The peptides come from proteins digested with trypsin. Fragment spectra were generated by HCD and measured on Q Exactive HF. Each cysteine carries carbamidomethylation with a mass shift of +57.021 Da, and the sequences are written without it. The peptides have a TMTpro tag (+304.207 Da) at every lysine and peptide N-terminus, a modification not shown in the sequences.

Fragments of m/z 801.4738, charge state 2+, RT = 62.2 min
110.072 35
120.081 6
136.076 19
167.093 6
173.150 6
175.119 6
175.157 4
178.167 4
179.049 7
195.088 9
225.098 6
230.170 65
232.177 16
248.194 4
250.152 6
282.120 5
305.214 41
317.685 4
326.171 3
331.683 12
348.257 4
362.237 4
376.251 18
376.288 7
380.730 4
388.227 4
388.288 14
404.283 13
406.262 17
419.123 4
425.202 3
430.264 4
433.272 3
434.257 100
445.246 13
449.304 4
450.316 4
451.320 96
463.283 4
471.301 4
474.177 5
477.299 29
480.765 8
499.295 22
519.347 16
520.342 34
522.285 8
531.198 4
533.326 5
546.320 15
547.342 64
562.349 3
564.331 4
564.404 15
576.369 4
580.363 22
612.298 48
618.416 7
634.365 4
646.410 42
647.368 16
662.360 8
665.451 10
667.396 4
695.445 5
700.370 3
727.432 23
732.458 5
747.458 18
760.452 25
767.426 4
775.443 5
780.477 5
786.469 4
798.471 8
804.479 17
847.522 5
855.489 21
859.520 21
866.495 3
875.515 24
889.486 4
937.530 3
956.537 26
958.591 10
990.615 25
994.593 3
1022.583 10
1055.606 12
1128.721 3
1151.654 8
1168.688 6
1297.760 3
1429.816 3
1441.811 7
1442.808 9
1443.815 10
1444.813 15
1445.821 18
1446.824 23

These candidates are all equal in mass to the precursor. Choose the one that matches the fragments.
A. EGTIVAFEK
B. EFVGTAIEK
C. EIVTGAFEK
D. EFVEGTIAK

C fits best.

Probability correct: 99%
Marked peaks: 120.081: immonium F; 305.214: whole tag; 406.262: a1; 434.257: b1; 451.320: y1; 519.347: a2; 547.342: b2; 562.349: y2-18; 580.363: y2; 618.416: a3; 646.410: b3; 727.432: y3; 747.458: b4; 786.469: b5-18; 798.471: y4; 804.479: b5; 847.522: a6; 855.489: y5; 875.515: b6; 956.537: y6; 994.593: a7; 1022.583: b7; 1055.606: y7; 1151.654: y8-17; 1168.688: y8
Another precursor seems to contribute: VFSEVASEK, 2+, precursor 802.46. Ions: 667.396: y3; 767.426: b4; 866.495: b5; 937.530: b6